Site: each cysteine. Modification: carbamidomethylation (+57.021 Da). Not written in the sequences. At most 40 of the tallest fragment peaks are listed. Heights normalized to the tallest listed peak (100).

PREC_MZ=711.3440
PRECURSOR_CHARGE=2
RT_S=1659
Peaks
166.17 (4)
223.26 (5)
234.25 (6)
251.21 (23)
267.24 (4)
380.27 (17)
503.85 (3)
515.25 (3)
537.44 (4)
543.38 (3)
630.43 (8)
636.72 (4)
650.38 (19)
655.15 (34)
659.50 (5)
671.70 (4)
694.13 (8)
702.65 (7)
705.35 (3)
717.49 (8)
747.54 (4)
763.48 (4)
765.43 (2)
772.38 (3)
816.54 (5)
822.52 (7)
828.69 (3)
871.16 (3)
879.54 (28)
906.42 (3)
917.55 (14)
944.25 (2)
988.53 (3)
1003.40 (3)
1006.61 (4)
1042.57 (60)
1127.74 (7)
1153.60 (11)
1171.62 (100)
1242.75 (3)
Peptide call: LHEYGGDISQFR
ID confidence: 99%
PTMs: none
Bonds covered: 8 of 11
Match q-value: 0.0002
Observed mass: 1420.673 Da
Labelled peaks:
* 223.26 = a2
* 251.21 = b2
* 380.27 = b3
* 515.25 = a4
* 537.44 = y4
* 543.38 = b4
* 650.38 = y5
* 655.15 = y11^2
* 702.65 = p-H2O^2
* 747.54 = y6-H2O
* 765.43 = y6
* 772.38 = b7
* 822.52 = y7
* 879.54 = y8
* 1042.57 = y9
* 1153.60 = y10-H2O
* 1171.62 = y10

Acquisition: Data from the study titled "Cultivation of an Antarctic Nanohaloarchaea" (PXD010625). Sample details: run type: fraction series; organism: Candidatus Nanohaloarchaeum antarcticus with Halorubrum lacusprofundi (enrichment co-culture); material: cells (whole cell protein extract); extract: SDS-PAGE gel slice, in-gel trypsin digest; fraction: gel slice 52-95 kDa. Enzyme: trypsin. Instrument used: Orbitrap Fusion Lumos. Fragment m/z values are accurate only to about 0.5.